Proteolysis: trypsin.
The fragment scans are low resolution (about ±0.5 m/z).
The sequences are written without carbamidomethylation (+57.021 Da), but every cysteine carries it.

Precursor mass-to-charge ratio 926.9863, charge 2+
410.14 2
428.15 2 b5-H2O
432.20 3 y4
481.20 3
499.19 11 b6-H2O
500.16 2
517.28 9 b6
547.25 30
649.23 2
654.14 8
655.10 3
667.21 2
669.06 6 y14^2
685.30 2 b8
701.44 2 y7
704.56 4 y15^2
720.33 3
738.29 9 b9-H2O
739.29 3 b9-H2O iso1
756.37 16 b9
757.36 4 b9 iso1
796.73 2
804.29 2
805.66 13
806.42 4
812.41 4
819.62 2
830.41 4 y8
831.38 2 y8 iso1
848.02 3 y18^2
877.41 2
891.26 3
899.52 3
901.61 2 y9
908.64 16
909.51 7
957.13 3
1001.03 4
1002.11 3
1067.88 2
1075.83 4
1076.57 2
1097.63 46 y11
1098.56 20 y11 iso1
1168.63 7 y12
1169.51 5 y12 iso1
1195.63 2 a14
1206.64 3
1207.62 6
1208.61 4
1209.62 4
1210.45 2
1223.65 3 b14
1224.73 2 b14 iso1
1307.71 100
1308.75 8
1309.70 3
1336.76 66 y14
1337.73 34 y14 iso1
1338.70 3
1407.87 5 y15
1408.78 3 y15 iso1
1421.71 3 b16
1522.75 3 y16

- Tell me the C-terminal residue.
  K, lysine.

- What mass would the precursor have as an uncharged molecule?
  That works out to 1851.958 Da: (m/z − 1.00728) × 2.

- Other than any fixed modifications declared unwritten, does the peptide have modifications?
  No, none.

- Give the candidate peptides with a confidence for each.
  SAATDAPAAPVAEAVVGEVK
Assignment confidence: 0.99

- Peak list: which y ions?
  y4, y7, y8, y9, y11, y12, y14, y15, y16 and y18.

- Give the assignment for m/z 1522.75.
  The m/z 1522.75 peak is y16, meaning the last 16 residues (DAPAAPVAEAVVGEVK), charge 1+.

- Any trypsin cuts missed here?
  No missed sites.